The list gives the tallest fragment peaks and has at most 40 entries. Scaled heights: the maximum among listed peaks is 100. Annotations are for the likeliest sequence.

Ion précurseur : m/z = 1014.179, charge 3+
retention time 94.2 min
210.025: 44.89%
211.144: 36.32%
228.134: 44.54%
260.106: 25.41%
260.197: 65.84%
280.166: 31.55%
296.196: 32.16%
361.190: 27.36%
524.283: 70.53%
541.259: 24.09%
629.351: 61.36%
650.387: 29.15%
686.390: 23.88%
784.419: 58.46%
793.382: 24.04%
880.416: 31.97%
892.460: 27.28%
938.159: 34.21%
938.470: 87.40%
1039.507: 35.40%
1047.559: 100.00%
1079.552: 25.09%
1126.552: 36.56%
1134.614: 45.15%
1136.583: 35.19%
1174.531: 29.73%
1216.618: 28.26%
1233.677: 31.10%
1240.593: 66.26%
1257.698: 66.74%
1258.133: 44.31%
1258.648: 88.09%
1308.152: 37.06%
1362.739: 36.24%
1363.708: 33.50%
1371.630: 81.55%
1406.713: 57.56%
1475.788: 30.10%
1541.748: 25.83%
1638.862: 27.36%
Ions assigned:
- y(2), 260.20
- y(5), 650.39
- y(9), 1134.61
- y(10), 1233.68
- y(11), 1362.74
- y(12), 1475.79
- y(13), 1638.86
- y(17)++, 1079.55
- y(18)++, 1136.58
- y(20)++, 1258.13
- y(23)++, 1406.71
- b(2), 228.13
- y(14)-H2O++, 892.46
- PTVNE internal, 541.26
Putative IDs: {"NIPTVNENLENYYLEVNQLEKFDIK at M+1": "90%"}
Formula: C137H211N33O45
Share of listed intensity explained: 30%
Bonds covered: 11 of 24
Protein: Lumican (LUM, P51884)
Location: 268-292
Precursor neutral mass: 3039.515 Da (M+1 peak)

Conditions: Sample from Homo sapiens. Recorded for this sample: material: lung tissue; clinical group: adjacent non-malignant lung tissue; method: nanoLC-MS/MS, Q Exactive Plus, data-dependent, label-free. Proteolysis was carried out with trypsin. The data were collected using HCD fragmentation.